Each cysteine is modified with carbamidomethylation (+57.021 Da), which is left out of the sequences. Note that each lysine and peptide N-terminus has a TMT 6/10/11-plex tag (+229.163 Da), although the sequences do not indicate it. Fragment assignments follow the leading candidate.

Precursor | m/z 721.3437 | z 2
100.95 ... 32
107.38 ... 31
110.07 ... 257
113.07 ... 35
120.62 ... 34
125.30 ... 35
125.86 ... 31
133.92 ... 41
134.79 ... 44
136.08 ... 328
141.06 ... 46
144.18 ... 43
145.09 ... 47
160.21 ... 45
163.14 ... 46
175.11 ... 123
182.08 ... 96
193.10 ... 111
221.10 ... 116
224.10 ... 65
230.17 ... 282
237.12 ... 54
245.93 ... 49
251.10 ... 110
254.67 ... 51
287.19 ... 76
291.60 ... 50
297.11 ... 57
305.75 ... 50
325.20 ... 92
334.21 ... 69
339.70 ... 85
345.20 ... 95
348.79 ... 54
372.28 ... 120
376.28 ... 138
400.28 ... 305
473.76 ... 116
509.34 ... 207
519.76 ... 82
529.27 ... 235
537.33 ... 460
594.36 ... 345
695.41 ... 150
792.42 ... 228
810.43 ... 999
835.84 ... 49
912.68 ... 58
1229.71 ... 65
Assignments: 182.08: y1, 297.11: y2, 287.19: b1, 400.28: b2, 537.33: b3, 594.36: b4, 695.41: b5, 810.43: b6, 792.42: b6-H2O, 372.28: a2, 509.34: a3, 110.07: immonium H, 136.08: immonium Y, 230.17: intact tag
Interpretation: GLHGTDYTADY
Estimated probability: 99%
Modified residues: only the fixed ones
Chemical formula: C61[13C]4H93N14[15N]O22
Mass error: +0.3 ppm
Matched intensity: 62%
Cleavages seen: 8 of 10
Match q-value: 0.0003
Protein's organism: Homo sapiens
Stretches of unproven order: Y7-A9

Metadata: Sample: Homo sapiens. Secretomes dried, processed by SP3, digested with trypsin/LysC, TMT-labelled, pooled, high-pH reversed-phase fractionated into 8 fractions; nanoLC C18 50 cm, DDA on Q Exactive Plus or Orbitrap Fusion Lumos. The sample: material: secretome (cell culture supernatant). Proteolysis was carried out with trypsin.